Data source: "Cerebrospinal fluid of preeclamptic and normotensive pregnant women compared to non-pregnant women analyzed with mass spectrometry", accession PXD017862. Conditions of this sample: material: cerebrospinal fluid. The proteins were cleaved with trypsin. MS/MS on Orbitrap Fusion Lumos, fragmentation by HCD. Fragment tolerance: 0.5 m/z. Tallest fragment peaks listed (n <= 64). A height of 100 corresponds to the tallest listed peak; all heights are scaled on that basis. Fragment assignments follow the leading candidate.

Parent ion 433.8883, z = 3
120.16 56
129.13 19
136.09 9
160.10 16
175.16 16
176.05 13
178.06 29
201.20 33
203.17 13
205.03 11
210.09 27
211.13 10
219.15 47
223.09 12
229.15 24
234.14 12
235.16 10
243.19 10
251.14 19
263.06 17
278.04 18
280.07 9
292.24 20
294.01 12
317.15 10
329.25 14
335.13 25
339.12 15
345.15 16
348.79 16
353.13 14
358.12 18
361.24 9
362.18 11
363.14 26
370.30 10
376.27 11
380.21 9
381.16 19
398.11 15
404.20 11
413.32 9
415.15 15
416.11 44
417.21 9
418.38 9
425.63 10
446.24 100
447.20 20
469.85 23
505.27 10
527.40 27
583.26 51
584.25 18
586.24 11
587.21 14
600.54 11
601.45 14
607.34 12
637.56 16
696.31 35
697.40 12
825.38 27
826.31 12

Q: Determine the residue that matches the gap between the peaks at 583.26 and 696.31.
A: Delta = 113.05; match: leucine or isoleucine (L/I) (residue mass 113.08).

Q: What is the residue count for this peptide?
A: Its length is 11 residues.

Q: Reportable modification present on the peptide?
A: No.

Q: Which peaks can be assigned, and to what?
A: 278.04 y2; 446.24 y4; 583.26 y5; 292.24 y5²⁺; 696.31 y6; 348.79 y6²⁺; 825.38 y7; 413.32 y7²⁺; 469.85 y8²⁺; 527.40 y9²⁺; 362.18 b3; 229.15 b2-H2O; 586.24 b5-H2O; 219.15 a2; 175.16 y1 or y3²⁺; 120.16 immonium F; 447.20 y4 isotope; 584.25 y5 isotope; 697.40 y6 isotope; 826.31 y7 isotope

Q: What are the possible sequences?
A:
1. VFDLELHPACR - firm

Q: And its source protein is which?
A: Procollagen C-endopeptidase enhancer 1 (PCOLCE, Q15113), residues 81 to 91.

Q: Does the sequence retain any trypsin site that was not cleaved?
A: None were missed.

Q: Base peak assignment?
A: The peak at m/z 446.24 comes from y4, that is, the last 4 residues (PACR), charge 1+.